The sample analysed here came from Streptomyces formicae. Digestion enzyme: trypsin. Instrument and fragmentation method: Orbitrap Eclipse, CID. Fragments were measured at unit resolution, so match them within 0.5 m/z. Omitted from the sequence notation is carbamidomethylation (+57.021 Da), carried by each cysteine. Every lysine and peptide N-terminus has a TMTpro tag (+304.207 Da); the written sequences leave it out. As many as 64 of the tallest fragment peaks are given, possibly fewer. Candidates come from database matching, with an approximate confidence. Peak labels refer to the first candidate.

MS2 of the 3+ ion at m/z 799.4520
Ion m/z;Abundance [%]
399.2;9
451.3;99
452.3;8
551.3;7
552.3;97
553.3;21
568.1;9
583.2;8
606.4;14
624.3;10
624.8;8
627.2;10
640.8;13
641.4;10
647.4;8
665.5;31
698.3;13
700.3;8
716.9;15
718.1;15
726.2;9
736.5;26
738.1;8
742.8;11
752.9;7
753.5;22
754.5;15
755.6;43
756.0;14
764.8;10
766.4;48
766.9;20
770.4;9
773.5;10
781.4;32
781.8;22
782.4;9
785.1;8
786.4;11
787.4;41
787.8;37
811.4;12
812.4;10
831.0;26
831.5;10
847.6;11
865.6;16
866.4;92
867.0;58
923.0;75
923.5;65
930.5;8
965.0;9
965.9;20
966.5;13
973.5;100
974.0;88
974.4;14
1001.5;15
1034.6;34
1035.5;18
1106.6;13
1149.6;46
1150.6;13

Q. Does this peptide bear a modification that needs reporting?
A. The answer is no.

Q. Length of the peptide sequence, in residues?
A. The peptide has 17 residues.

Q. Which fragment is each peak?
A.
mz,ion
451.3,y1 +K
552.3,y2 +T
665.5,y3 +L
736.5,y4 +A
865.6,y5 +E
624.8,y9++
606.4,b3 +VAM
753.5,b4 +F
1034.6,b7 +PAI
1149.6,b8 +D
716.9,b11++ +PAD
766.4,b12++ +V
831.0,b13++ +E
866.4,b14++ +A
923.0,b15++ +L
973.5,b16++ +T
647.4,y3-H2O
452.3,y1 isotope
553.3,y2 isotope
1035.5,b7 isotope

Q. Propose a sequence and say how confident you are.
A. VAMFPAIDPADVEALTK [secure, 99%]

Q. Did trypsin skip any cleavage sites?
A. No missed sites.

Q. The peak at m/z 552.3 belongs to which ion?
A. m/z 552.3 is assigned as y2, that is, the last 2 residues (TK), charge 1+.